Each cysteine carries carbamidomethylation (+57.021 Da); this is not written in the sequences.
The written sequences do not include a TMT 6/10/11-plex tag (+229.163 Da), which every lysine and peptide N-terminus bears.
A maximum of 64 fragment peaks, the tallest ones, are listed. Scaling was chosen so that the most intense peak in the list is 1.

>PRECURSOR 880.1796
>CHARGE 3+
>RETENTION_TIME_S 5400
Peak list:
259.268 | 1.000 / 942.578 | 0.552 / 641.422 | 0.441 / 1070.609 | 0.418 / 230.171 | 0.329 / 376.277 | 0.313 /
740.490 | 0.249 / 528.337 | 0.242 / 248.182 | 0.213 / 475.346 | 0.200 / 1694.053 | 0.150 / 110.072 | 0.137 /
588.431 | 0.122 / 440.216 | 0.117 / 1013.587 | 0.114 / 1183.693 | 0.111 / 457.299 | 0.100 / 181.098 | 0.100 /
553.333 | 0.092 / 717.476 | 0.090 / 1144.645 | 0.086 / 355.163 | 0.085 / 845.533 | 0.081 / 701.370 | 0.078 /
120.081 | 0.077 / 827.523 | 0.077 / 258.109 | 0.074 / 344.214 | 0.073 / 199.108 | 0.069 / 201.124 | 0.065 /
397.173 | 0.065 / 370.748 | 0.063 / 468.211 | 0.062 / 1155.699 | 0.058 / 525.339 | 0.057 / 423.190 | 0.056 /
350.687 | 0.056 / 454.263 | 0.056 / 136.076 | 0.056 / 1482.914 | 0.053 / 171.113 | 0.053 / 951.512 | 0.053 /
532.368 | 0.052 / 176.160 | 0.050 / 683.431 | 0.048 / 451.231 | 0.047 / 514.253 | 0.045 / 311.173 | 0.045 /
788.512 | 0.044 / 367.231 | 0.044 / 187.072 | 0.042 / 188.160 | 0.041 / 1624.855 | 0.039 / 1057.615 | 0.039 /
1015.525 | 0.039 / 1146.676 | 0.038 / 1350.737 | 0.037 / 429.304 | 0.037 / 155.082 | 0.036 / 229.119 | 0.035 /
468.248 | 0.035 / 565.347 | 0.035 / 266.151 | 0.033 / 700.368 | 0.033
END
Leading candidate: NIALVSDAGLPTISDPGAEIVK [probable]
Mass error: +6.6 ppm | Explained intensity: 59% | Bonds covered: 18 of 21 | Protein: Ribosomal RNA small subunit methyltransferase I (rsmI, P37544) | Neutral mass: 2637.517 Da | Residues the ladder does not order: D7-A8, P11-I13
Fragment ions: 155.082: int PG, 171.113: int GL, 181.098: int PT-H2O, 187.072: int DA, 199.108: int PT, 201.124: int IS, 230.171: cleaved tag, 258.109: int GAE, 344.214: b1+, 355.163: int PGAE, 376.277: y1+, 429.304: a2+, 457.299: b2+, 468.248: int PGAEI, 475.346: y2+, 514.253: int PTISD, 528.337: b3+, 588.431: y3+, 641.422: b4+, 717.476: y4+, 740.490: b5+, 788.512: y5+, 827.523: b6+, 845.533: y6+, 942.578: y7+, 1013.587: b8+, 1057.615: y8+, 1070.609: b9+, 1144.645: y9+, 1155.699: a10+, 1183.693: b10+

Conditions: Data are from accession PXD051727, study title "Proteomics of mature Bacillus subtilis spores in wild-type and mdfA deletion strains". Taxonomy: Bacillus subtilis PY79. Sample conditions: strain: PY79; material: mature spores; extract: high pH reversed-phase peptide fraction; fraction: 4. Protease for the digest: trypsin. Data were collected on Orbitrap Fusion.